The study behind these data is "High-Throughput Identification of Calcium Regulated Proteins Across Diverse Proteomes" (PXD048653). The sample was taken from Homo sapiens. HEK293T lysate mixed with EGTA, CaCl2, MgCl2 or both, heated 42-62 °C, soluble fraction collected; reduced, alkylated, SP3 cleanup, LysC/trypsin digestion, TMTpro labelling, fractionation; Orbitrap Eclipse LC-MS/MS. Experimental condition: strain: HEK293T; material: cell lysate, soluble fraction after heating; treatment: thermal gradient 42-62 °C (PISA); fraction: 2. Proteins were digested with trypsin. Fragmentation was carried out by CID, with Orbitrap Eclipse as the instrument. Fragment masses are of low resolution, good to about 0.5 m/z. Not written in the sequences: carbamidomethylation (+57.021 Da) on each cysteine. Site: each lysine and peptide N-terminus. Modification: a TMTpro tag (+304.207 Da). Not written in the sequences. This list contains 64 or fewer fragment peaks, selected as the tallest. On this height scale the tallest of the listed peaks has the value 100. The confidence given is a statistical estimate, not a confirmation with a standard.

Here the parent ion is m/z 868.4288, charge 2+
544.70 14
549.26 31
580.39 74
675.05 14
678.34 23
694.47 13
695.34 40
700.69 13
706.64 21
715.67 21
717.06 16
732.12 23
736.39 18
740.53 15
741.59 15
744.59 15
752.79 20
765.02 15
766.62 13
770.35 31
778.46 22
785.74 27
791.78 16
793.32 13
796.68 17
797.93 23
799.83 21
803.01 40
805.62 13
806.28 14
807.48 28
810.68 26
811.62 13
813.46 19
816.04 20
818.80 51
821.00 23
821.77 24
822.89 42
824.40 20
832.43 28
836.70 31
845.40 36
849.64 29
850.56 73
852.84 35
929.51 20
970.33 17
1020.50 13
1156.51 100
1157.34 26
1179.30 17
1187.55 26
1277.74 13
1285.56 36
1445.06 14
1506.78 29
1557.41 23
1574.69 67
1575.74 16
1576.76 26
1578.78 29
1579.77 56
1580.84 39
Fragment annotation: y2 +EK at 580.39, y3 +D at 695.34, y5 +YA at 929.51, y7 +EE at 1187.55, b2 +ED at 549.26, b3 +E at 678.34, b4 +E at 807.48, b5 +Y at 970.33, b7 +AD at 1156.51, b8 +E at 1285.56, b7 M+1 at 1157.34
Peptide call: EDEEYADEK
Est. probability: 0.99
Modifications: only the fixed ones
Formula: C62[13C]14H116N12[15N]4O29
Calculated monoisotopic mass: 1734.8445 Da
Mass error: -0.8 ppm
Intensity explained: 24%
From protein: 17S U2 SnRNP complex component HTATSF1 (HTATSF1, O43719)
Location: 646-654
Taxon: Homo sapiens